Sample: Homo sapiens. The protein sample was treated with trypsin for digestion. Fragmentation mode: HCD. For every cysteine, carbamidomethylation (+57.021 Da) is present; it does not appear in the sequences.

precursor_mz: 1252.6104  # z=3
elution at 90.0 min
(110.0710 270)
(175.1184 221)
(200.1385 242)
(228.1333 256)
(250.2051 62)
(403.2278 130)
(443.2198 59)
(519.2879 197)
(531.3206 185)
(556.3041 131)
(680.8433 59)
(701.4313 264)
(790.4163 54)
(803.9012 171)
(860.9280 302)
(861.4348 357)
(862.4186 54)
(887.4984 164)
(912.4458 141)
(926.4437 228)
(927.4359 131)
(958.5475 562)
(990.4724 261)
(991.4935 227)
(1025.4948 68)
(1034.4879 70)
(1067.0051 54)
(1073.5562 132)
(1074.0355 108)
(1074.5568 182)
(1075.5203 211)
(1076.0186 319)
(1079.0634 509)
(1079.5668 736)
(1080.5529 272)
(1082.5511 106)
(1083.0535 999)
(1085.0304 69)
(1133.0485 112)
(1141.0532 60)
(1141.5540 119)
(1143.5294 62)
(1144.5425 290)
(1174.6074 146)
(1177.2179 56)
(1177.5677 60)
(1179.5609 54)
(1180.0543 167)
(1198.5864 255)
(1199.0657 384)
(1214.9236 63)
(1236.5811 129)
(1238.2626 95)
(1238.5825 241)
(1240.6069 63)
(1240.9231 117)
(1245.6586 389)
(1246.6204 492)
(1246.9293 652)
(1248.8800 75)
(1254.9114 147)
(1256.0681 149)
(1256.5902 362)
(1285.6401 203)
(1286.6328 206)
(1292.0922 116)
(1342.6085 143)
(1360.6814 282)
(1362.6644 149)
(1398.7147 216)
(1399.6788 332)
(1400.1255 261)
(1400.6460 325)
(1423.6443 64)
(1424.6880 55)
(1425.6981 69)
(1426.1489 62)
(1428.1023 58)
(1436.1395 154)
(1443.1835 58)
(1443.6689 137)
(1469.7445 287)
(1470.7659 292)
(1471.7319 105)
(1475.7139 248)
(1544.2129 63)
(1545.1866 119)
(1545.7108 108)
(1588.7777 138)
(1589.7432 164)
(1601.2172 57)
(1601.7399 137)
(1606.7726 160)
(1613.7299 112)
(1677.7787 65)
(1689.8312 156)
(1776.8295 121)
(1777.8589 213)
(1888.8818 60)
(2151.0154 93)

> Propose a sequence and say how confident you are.
1. NLSQILSDREEIAHNMQSTLDDATDAWGIKVER (confidence 99%)

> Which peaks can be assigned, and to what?
175.12 [y1], 403.23 [y3], 531.32 [y4], 701.43 [y6], 887.50 [y7], 958.55 [y8], 1073.56 [y9], 1174.61 [y10], 1245.66 [y11], 1360.68 [y12], 680.84 [y12 2+], 1475.71 [y13], 1588.78 [y14], 1689.83 [y15], 1776.83 [y16], 1075.52 [y19 2+], 1179.56 [y21 2+], 1443.18 [y25 2+], 1544.21 [y27 2+], 228.13 [b2], 443.22 [b4], 556.30 [b5], 1285.64 [b11], 1398.71 [b12], 1469.74 [b13], 803.90 [b14 2+], 860.93 [b15 2+], 926.44 [b16 2+], 990.47 [b17 2+], 1141.05 [b20 2+], 1198.59 [b21 2+], 1256.07 [b22 2+], 1067.01 [y19-NH3 2+], 1292.09 [y23-NH3 2+], 1025.49 [b18-NH3 2+], 2151.02 [b19-NH3], 1076.02 [b19-NH3 2+], 1426.15 [b26-H2O 2+], 200.14 [a2], 1246.62 [parent-H2O 3+], 1246.93 [parent-NH3 3+], 110.07 [imm H], 861.43 [b15 2+ iso1], 1141.55 [b20 2+ iso1], 1286.63 [b11 iso1]

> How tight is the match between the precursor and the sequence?
A theoretical m/z of 1252.6146 puts the error at -3.4 ppm.

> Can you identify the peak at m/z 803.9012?
m/z 803.9012 is assigned as b14 2+, that is, the first 14 residues (NLSQILSDREEIAH), charge 2+.